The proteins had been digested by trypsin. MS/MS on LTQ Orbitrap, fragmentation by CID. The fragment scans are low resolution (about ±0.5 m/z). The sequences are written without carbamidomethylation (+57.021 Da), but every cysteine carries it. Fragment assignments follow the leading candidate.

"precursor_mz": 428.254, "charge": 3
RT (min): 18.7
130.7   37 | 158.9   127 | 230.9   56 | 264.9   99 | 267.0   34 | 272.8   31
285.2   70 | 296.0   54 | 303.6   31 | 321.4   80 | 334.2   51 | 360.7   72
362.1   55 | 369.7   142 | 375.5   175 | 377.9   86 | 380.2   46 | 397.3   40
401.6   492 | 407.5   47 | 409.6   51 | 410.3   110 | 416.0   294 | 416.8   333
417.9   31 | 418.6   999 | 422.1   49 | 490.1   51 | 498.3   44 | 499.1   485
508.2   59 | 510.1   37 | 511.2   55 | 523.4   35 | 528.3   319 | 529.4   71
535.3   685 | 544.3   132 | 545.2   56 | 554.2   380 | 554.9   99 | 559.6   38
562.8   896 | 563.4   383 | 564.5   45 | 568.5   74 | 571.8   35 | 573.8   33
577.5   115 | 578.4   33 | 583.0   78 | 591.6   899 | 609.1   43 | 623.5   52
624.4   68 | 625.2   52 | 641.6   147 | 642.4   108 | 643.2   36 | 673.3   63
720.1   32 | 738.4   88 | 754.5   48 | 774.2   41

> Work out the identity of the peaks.
b2 at 158.9; y4 2+ or b5 2+ at 264.9; y5 2+ at 321.4; y9 3+ at 375.5; y6 2+ at 377.9; b4 at 416.0; y8 2+ at 499.1; y4 at 528.3; y9 2+ at 562.8; y10 2+ at 591.6; y5 at 641.6; b7-NH3 at 738.4; y6 at 754.5

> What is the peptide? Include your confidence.
#1 TGQEIILPQRK (confidence 0.99)

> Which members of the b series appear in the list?
b2 and b4.

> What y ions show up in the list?
y4, y5, y6, y8, y9 and y10.

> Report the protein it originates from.
Vitamin B12-dependent ribonucleotide reductase (Amuc_1970, B2UNR7), residues 14 to 24.